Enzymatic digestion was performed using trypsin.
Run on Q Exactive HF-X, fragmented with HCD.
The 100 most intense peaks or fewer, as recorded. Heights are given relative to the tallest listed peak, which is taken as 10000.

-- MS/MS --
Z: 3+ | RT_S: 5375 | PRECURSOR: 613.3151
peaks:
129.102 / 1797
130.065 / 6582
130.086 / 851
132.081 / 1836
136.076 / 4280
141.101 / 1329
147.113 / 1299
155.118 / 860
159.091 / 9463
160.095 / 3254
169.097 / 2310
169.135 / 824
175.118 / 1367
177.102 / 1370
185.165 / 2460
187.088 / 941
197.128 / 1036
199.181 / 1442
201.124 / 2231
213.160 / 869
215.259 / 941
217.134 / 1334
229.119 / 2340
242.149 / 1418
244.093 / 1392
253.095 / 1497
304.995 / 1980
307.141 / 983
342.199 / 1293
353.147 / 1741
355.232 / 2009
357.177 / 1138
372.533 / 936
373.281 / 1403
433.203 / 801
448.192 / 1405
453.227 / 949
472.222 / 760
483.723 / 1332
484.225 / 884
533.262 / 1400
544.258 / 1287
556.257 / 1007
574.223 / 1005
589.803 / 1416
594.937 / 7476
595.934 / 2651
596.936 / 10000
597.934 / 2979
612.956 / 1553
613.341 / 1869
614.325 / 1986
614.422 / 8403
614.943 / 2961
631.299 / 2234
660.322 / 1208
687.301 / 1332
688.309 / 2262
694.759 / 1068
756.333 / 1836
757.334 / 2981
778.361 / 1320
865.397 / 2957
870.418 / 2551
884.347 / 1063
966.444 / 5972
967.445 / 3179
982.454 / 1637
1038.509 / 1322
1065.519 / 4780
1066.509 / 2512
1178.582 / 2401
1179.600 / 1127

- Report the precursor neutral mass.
  The calculation (m/z − 1.00728) × 3 returns 1836.923 Da.

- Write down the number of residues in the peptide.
  Number of residues: 16.

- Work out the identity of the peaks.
  175.118: y1 +R; 544.258: y4 +HMT; 631.299: y5 +S; 778.361: y6 +F; 865.397: y7 +S; 433.203: y7^2; 966.444: y8 +T; 483.723: y8^2; 1065.519: y9 +V; 533.262: y9^2; 1178.582: y10 +I; 589.803: y10^2; 660.322: b6; 129.102: a2; 342.199: int. DII; 357.177: int. QDI; 484.225: y8^2 M+1; 967.445: y8 M+1

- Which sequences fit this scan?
  1) VGFQDIIVTSFSHMTR	99%

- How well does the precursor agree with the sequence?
  The computed m/z is 613.3137; the error is therefore +2.3 ppm.

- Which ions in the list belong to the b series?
  b6.

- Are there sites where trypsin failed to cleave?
  None.